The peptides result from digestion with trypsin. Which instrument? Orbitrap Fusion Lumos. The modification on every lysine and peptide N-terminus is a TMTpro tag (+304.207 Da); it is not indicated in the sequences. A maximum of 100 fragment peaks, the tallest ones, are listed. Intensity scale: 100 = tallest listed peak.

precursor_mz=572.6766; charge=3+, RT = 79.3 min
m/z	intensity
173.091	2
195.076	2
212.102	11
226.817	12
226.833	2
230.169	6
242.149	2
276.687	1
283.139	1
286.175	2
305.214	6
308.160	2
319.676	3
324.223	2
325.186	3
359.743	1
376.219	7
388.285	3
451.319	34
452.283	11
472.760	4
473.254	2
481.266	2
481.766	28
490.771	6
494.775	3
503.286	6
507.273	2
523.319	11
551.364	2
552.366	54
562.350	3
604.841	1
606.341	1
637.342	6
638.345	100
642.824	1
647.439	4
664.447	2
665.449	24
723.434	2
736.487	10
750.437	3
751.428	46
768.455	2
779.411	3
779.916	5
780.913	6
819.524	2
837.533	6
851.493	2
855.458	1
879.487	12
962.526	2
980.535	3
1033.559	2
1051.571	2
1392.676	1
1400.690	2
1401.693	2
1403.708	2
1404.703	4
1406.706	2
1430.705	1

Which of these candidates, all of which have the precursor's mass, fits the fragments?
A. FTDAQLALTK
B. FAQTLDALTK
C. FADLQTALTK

Pick C, FADLQTALTK.

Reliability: confident, 99%
Labelled peaks:
451.319	y1
552.366	y2
276.687	y2^2
665.449	y3
736.487	y4
837.533	y5
452.283	b1
523.319	b2
638.345	b3
751.428	b4
879.487	b5
980.535	b6
1051.571	b7
647.439	y3-H2O
324.223	y3-H2O^2
359.743	y4-H2O^2
819.524	y5-H2O
962.526	b6-H2O
1033.559	b7-H2O
723.434	a4
851.493	a5
173.091	internal TA
242.149	internal LQ
286.175	internal TAL
305.214	tag ion